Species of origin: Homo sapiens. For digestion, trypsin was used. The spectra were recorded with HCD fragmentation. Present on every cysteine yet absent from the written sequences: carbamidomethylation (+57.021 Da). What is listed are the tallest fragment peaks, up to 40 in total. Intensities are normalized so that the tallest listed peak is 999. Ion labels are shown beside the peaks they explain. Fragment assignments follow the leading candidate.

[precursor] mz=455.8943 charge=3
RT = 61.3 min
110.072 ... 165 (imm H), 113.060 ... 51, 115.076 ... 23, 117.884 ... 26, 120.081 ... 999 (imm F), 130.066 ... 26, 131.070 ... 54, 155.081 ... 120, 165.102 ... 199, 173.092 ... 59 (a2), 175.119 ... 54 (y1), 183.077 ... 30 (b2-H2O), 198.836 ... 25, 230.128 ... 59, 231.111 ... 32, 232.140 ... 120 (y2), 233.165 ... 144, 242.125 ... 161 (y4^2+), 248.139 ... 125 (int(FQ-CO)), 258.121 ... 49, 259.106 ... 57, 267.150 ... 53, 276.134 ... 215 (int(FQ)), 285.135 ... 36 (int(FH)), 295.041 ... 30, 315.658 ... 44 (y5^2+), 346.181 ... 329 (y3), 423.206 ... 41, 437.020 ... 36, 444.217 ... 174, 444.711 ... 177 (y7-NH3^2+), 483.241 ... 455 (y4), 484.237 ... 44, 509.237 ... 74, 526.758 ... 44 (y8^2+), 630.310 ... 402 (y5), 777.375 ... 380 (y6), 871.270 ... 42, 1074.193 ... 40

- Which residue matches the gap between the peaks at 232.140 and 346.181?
  They sit 114.041 apart, and that matches asparagine (N) (residue mass 114.043).

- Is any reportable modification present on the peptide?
  No.

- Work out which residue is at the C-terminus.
  Arginine (R).

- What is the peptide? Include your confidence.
  EALFQFFHNGR
Chance of being right: 99%

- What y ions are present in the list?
  y1, y2, y3, y4, y5, y6 and y8.

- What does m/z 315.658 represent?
  Identity of m/z 315.658: y5^2+ - the last 5 residues (FHNGR), charge 2+.